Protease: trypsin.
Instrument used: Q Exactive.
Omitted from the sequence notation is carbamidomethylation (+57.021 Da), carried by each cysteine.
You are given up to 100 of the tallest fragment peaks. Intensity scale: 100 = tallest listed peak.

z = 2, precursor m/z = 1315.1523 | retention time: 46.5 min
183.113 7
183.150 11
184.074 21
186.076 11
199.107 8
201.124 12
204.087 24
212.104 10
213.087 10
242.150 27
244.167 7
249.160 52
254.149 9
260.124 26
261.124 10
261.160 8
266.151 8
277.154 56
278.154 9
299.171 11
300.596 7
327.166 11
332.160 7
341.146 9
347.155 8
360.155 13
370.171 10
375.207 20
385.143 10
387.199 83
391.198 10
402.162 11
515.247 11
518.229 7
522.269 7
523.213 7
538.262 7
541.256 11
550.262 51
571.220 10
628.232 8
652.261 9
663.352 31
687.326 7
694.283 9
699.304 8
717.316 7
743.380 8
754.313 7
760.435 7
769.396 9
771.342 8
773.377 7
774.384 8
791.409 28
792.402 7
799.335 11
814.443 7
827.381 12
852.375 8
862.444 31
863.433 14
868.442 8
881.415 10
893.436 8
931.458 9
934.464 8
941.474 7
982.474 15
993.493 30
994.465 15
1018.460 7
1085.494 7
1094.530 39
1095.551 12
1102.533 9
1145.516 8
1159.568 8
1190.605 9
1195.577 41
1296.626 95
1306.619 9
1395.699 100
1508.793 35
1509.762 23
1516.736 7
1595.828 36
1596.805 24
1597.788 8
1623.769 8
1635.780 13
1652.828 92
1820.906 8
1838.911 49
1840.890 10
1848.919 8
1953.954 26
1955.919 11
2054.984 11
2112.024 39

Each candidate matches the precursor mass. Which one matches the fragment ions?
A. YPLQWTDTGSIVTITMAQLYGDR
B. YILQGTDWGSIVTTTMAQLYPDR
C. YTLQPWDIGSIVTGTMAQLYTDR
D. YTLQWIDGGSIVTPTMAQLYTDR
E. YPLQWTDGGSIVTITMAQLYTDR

(B)

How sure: almost certain, 99%
Peak labels: 183.113 is int. SI-H2O; 201.124 is int. SI; 213.087 is int. PD; 242.150 is int. LQ; 249.160 is a2; 261.124 is int. YP; 277.154 is b2; 299.171 is int. LQG; 370.171 is y3-NH3; 387.199 is y3; 402.162 is int. QGTD; 550.262 is y4; 663.352 is y5; 773.377 is b7-H2O; 774.384 is y6-NH3; 791.409 is b7; 862.444 is y7; 993.493 is y8; 1094.530 is y9; 1195.577 is y10; 1296.626 is y11; 1306.619 is precursor-NH3(2+); 1395.699 is y12; 1508.793 is y13; 1595.828 is y14; 1635.780 is y15-NH3; 1652.828 is y15; 1820.906 is b17-H2O; 1838.911 is b17; 1953.954 is y17; 2054.984 is y18; 2112.024 is y19